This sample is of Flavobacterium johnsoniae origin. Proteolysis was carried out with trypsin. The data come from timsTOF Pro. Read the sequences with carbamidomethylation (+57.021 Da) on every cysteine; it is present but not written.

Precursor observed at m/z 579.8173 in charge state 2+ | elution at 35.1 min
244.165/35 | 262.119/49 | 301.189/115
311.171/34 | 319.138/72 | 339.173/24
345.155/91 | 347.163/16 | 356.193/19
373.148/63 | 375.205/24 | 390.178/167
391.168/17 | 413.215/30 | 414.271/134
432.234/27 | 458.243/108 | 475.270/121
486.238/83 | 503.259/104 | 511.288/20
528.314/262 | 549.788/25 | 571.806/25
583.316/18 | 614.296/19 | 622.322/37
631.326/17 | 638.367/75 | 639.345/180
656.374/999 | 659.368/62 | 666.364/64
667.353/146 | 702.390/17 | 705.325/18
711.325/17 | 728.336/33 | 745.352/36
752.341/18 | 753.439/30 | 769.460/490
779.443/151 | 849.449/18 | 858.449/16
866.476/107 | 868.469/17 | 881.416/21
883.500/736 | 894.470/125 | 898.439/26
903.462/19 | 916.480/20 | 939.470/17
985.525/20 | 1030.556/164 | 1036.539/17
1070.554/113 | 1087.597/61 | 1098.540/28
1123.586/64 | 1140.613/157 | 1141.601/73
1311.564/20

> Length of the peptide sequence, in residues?
11 residues in total.

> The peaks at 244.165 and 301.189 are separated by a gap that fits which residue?
The residue matching the gap of 57.024 is glycine (G), residue mass 57.021.

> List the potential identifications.
AGFNIQNLGPK - 0.99

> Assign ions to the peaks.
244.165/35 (y2+) | 262.119/49 (int FN) | 301.189/115 (y3+)
311.171/34 (?) | 319.138/72 (int GFN) | 339.173/24 (?)
345.155/91 (?) | 347.163/16 (?) | 356.193/19 (int NIQ)
373.148/63 (b4-NH3+) | 375.205/24 (int FNI) | 390.178/167 (b4+)
391.168/17 (?) | 413.215/30 (int QNLG) | 414.271/134 (y4+)
432.234/27 (?) | 458.243/108 (?) | 475.270/121 (a5+)
486.238/83 (b5-NH3+) | 503.259/104 (b5+) | 511.288/20 (y5-NH3+)
528.314/262 (y5+) | 549.788/25 (?) | 571.806/25 (?)
583.316/18 (?) | 614.296/19 (b6-NH3+) | 622.322/37 (?)
631.326/17 (b6+) | 638.367/75 (?) | 639.345/180 (y6-NH3+)
656.374/999 (y6+) | 659.368/62 (?) | 666.364/64 (?)
667.353/146 (?) | 702.390/17 (?) | 705.325/18 (?)
711.325/17 (?) | 728.336/33 (b7-NH3+) | 745.352/36 (b7+)
752.341/18 (?) | 753.439/30 (?) | 769.460/490 (y7+)
779.443/151 (?) | 849.449/18 (?) | 858.449/16 (b8+)
866.476/107 (y8-NH3+) | 868.469/17 (?) | 881.416/21 (?)
883.500/736 (y8+) | 894.470/125 (?) | 898.439/26 (b9-NH3+)
903.462/19 (?) | 916.480/20 (?) | 939.470/17 (?)
985.525/20 (?) | 1030.556/164 (y9+) | 1036.539/17 (?)
1070.554/113 (y10-NH3+) | 1087.597/61 (y10+) | 1098.540/28 (?)
1123.586/64 (?) | 1140.613/157 (?) | 1141.601/73 (?)
1311.564/20 (?)